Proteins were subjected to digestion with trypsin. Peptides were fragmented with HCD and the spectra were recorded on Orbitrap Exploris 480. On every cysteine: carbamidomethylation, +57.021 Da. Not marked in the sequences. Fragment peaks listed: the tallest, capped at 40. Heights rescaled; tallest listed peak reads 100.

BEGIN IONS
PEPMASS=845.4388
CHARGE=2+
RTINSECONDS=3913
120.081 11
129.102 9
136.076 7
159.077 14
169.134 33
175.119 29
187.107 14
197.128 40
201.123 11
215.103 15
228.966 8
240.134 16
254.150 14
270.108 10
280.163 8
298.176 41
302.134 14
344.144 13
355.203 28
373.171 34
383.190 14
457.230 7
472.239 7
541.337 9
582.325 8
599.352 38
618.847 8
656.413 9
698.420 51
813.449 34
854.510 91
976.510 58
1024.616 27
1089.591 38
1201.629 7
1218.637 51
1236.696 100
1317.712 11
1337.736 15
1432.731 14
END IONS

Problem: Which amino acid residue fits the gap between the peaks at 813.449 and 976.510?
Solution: The gap amounts to 163.061; the matching residue is tyrosine (Y) at residue mass 163.063.

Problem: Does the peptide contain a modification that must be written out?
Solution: Yes. Modification(s): deamidation on N9.

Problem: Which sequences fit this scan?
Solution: ASVDVELYN(+0.98)VPVIDR
Chance of being right: 99%
Next best: none in contention

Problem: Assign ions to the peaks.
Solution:
m/z 175.119: y1 +R
m/z 599.352: y5
m/z 698.420: y6 +V
m/z 813.449: y7 +N(+0.98)
m/z 976.510: y8 +Y
m/z 1089.591: y9 +L
m/z 1218.637: y10 +E
m/z 1317.712: y11 +V
m/z 1432.731: y12 +D
m/z 159.077: b2 +AS
m/z 373.171: b4 +VD
m/z 472.239: b5 +V
m/z 582.325: y5-NH3
m/z 240.134: b3-H2O
m/z 169.134: internal VP-CO
m/z 187.107: internal SV
m/z 197.128: internal VP
m/z 215.103: internal VD
m/z 302.134: internal SVD
m/z 344.144: internal DVE
m/z 457.230: internal DVEL
m/z 136.076: Y immonium

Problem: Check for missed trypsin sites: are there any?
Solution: No, none.

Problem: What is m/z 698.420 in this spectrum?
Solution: At m/z 698.420: y6, corresponding to the last 6 residues (VPVIDR), charge 1+.

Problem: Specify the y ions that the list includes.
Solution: y1, y5, y6, y7, y8, y9, y10, y11 and y12.

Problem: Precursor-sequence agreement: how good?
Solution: The calculated m/z equals 845.4383; accordingly, the error equals +0.6 ppm.